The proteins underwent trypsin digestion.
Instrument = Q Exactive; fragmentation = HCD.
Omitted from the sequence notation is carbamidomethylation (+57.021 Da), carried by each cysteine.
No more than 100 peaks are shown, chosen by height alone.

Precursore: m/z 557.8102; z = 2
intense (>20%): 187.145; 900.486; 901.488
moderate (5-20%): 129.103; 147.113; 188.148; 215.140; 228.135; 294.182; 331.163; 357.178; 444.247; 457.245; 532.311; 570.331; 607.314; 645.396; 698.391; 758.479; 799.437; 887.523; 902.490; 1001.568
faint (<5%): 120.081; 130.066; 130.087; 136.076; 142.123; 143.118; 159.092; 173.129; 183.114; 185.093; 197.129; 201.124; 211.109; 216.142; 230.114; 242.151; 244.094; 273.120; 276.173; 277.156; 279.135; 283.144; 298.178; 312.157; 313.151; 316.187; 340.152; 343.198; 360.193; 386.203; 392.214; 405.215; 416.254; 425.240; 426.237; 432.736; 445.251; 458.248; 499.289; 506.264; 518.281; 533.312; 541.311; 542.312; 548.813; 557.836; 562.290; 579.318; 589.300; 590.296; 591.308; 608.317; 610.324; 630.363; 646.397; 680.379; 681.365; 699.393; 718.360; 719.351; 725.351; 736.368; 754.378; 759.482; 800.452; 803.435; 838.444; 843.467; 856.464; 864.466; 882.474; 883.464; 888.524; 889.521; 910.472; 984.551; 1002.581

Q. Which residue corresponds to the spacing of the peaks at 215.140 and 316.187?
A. The peaks are 101.047 apart, matching threonine (T) with residue mass 101.048.

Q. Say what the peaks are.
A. 120.081 -> Imm-F, 129.103 -> y1-H2O, 130.087 -> y1-NH3, 136.076 -> Imm-Y, 147.113 -> y1, 187.145 -> a2, 188.148 -> a2 M+1, 197.129 -> b2-H2O, 215.140 -> b2, 216.142 -> b2 M+1, 230.114 -> TQ internal, 242.151 -> QL internal, 276.173 -> y2-H2O, 277.156 -> y2-NH3, 294.182 -> y2, 298.178 -> b3-H2O, 313.151 -> TTQ-H2O internal, 316.187 -> b3, 331.163 -> TTQ internal, 343.198 -> TQL internal, 405.215 -> QLY internal, 444.247 -> ITTQ internal, 445.251 -> ITTQ internal M+1, 457.245 -> y3, 458.248 -> y3 M+1, 506.264 -> TQLY internal, 570.331 -> y4, 681.365 -> y5-NH3, 698.391 -> y5, 699.393 -> y5 M+1, 799.437 -> y6, 803.435 -> b7-H2O, 882.474 -> y7-H2O, 883.464 -> y7-NH3, 900.486 -> y7, 901.488 -> y7 M+1, 902.490 -> y7 M+2

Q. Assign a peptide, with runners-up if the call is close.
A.
1) TITTQLYFK (very strong)